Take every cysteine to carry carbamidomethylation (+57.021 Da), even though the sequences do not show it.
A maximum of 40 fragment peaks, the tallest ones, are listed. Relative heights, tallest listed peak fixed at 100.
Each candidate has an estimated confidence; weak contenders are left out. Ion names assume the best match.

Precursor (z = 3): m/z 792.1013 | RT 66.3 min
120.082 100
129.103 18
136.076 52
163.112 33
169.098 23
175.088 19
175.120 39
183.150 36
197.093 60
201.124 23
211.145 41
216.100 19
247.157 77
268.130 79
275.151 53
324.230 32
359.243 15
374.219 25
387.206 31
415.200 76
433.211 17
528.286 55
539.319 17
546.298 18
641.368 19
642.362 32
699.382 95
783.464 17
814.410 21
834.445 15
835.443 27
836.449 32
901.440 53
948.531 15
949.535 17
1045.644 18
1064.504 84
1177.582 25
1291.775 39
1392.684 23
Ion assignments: y1 +R at 175.120 | y3 +AL at 359.243 | y6 +PGE at 642.362 | y7 +G at 699.382 | y8 +D at 814.410 | y9 +S at 901.440 | y10 +Y at 1064.504 | y11 +I at 1177.582 | y13 +SQ at 1392.684 | b4 at 433.211 | b5 +L at 546.298 | b2-H2O at 197.093 | b3-H2O at 268.130 | b4-H2O at 415.200 | b5-H2O at 528.286 | b6-H2O at 641.368 | LP-CO internal at 183.150 | LS internal at 201.124 | LP internal at 211.145 | SQ internal at 216.100 | LLP internal at 324.230 | PILSQ internal at 539.319 | immonium F at 120.082 | immonium Y at 136.076
Hits:
- (+42.01)-TAAFLLPILSQIYSDGPGEALR - 0.70
Neutral mass: 2373.282 Da

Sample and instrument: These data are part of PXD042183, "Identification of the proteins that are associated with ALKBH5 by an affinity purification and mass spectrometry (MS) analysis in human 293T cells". Organism of origin: Homo sapiens. The sample: strain: HEK293T; material: nuclear extract; genotype: overexpression of HA-tagged ALKBH5; treatment: anti-HA affinity purification (bait HA-ALKBH5); medium: DMEM with 10% fetal bovine serum; extract: anti-HA immunoprecipitate, in-gel. Proteins were cut into peptides with trypsin. MS instrument: Q Exactive | fragmentation: HCD.